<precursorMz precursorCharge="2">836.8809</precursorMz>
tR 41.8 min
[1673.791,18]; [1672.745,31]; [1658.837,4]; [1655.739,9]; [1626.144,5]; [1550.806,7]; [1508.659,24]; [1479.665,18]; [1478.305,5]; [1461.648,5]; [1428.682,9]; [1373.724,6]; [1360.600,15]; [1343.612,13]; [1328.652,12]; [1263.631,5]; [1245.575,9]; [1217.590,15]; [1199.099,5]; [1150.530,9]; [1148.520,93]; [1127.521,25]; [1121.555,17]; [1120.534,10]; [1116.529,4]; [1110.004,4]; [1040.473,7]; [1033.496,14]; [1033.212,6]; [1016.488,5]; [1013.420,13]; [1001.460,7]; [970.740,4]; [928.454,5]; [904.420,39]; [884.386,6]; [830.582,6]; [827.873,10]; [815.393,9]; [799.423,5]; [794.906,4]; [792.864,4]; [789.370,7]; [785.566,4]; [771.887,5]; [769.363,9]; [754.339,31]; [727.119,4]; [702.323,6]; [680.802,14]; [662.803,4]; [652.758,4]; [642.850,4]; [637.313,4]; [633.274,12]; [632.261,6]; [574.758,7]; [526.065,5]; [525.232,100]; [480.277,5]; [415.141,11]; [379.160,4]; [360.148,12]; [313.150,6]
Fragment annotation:
313.150  y2
525.232  y4
769.363  y6
884.386  y7
1040.473  y8
1127.521  y9
1428.682  y12
633.274  b6
789.370  b7
1001.460  b9
1148.520  b10
574.758  b10^2
1245.575  b11
1360.600  b12
680.802  b12^2
754.339  b13^2
415.141  b4-18
1120.534  a10
827.873  p-18^2
1672.745  p
Match: DETSLSRDPFPDFF
Chance of being right: 0.99
Alternative assignments: none found
Modified residues: none; Formula: C76H105N17O26; Intensity explained: 54%; Bonds covered: 10 of 13; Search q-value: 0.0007; Observed mass: 1671.747 Da

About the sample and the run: Sample from Sus scrofa domesticus. Proteins were cut into peptides with trypsin. For these measurements the instrument was timsTOF HT.